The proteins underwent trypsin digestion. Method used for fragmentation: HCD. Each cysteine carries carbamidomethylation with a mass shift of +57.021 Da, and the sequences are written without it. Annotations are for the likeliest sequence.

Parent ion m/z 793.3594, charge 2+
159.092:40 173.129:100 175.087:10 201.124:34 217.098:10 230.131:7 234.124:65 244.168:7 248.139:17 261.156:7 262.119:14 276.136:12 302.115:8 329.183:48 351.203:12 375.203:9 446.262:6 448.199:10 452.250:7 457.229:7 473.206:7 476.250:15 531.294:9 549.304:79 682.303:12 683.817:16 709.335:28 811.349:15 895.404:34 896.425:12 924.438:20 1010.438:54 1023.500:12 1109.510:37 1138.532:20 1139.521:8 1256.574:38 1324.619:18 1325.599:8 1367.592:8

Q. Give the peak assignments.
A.
  261.156 y2
  682.303 y5
  811.349 y6
  924.438 y7
  1023.500 y8
  1138.532 y9
  1324.619 y10
  262.119 b2
  448.199 b3
  234.124 a2
  457.229 internal DVIE
  159.092 immonium W

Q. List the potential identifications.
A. NFWDVIEYEENK
ID confidence: fairly confident
Likely also present: SIQFVDWCPTGFK/2 at m/z 792.88, with b2 201.124, b3 329.183, y3 351.203, y4 452.250, b4 476.250, y5 549.304, y6 709.335, y8 1010.438, y9 1109.510, y10 1256.574